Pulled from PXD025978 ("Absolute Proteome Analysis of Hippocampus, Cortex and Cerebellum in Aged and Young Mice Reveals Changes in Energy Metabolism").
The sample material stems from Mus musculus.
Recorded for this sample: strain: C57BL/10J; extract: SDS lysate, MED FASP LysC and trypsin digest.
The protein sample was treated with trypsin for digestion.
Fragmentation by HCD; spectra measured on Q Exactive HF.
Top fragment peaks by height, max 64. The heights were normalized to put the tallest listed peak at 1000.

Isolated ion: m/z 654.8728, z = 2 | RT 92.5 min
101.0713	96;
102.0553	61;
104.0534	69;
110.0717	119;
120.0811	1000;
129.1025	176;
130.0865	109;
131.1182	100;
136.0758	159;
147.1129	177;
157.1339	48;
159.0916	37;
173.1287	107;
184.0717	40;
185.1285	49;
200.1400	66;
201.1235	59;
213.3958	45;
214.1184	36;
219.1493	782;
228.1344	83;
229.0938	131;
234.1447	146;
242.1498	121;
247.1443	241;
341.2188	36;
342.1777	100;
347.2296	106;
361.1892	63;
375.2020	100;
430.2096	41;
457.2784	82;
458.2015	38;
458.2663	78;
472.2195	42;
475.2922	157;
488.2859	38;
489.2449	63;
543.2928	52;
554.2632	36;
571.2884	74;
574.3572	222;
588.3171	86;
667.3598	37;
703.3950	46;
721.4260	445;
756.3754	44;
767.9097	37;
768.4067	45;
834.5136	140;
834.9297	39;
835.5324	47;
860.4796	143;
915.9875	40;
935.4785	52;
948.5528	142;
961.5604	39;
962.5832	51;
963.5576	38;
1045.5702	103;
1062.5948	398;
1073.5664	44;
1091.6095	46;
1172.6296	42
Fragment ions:
m/z 101.0713: immonium Q
m/z 120.0811: immonium F
m/z 129.1025: y1-18
m/z 130.0865: y1-17
m/z 147.1129: y1
m/z 173.1287: LS-28 internal
m/z 200.1400: NL-28 internal
m/z 201.1235: LS internal
m/z 214.1184: VN internal
m/z 219.1493: a2
m/z 228.1344: NL internal
m/z 229.0938: NN internal
m/z 234.1447: y2
m/z 242.1498: QL internal
m/z 247.1443: b2
m/z 341.2188: VQL internal
m/z 342.1777: NNL internal
m/z 347.2296: y3
m/z 361.1892: b3
m/z 375.2020: NLF internal
m/z 457.2784: y4-18
m/z 458.2015: b4-17
m/z 458.2663: y4-17
m/z 475.2922: y4
m/z 488.2859: LFVQ internal
m/z 489.2449: NNLF internal
m/z 571.2884: b5-17
m/z 574.3572: y5
m/z 588.3171: b5
m/z 721.4260: y6
m/z 834.5136: y7
m/z 948.5528: y8
m/z 1045.5702: y9-17
m/z 1062.5948: y9
Peptide matches: {"FVNNLFVQLSK": "99%"}
Elemental formula: C62H97N15O16; Monoisotopic mass: 1307.7238 Da; Intensity explained: 77%; Cleavages seen: 9 of 10; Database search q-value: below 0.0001; Protein: Rho GTPase-activating protein 5 (Arhgap5, P97393); Taxon: Mus musculus; Precursor neutral mass: 1307.731 Da; Stretches of unproven order: F1-V2